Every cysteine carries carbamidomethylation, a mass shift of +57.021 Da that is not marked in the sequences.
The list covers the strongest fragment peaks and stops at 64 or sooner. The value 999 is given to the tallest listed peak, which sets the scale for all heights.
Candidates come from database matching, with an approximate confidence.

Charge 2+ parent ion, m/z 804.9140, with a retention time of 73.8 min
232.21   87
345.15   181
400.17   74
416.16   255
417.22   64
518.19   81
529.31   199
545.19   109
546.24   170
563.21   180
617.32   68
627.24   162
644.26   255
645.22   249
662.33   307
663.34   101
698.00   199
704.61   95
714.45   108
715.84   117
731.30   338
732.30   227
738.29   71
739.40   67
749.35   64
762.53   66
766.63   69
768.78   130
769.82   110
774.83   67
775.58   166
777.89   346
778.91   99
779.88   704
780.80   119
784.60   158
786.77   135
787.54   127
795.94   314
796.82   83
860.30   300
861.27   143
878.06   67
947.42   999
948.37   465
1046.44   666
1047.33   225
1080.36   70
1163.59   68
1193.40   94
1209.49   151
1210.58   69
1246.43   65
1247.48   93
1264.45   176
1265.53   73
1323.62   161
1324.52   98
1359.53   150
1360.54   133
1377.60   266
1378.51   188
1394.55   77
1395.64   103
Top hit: TLANYVSESDLAIGR - low; else TLANYVSESDLALGR - low
Measured neutral mass: 1607.813 Da
Annotated peaks, assuming the first: y(2) = 232.21, y(3) = 345.15, y(4) = 416.16, y(5) = 529.31, y(7) = 731.30, y(8) = 860.30, y(9) = 947.42, y(10) = 1046.44, y(11) = 1209.49, y(12) = 1323.62, y(13) = 1394.55, y(13)++ = 698.00, b(4) = 400.17, b(5) = 563.21, b(7) = 749.35, b(10) = 1080.36, b(11) = 1193.40, b(12) = 1264.45, b(13) = 1377.60, y(6)-NH3 = 627.24, b(5)-H2O = 545.19, b(5)-NH3 = 546.24, b(12)-H2O = 1246.43, b(12)-NH3 = 1247.48, b(13)-H2O = 1359.53, y(6) or b(6)-H2O = 644.26, b(6) or y(12)++ = 662.33, precursor-H2O++ = 795.94, y(4) M+1 = 417.22, y(9) M+1 = 948.37, y(10) M+1 = 1047.33, y(11) M+1 = 1210.58, b(12) M+1 = 1265.53, y(12) M+1 = 1324.52, b(13) M+1 = 1378.51

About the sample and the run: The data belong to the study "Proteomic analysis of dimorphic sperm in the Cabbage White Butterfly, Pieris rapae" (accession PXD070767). This one is from Pieris rapae rapae. The study characterizes the sperm proteome of the Cabbage White butterfly, comparing fertilizing eupyrene sperm with anucleate apyrene sperm. Sperm morphs were separated by panning from wild-caught adult males, pooled three males per biological replicate (six per morph), and analyzed label-free with technical replicates. Digested with trypsin. The instrument was Orbitrap Fusion Lumos, and the fragmentation method was CID. Fragments were measured at unit resolution, so match them within 0.5 m/z.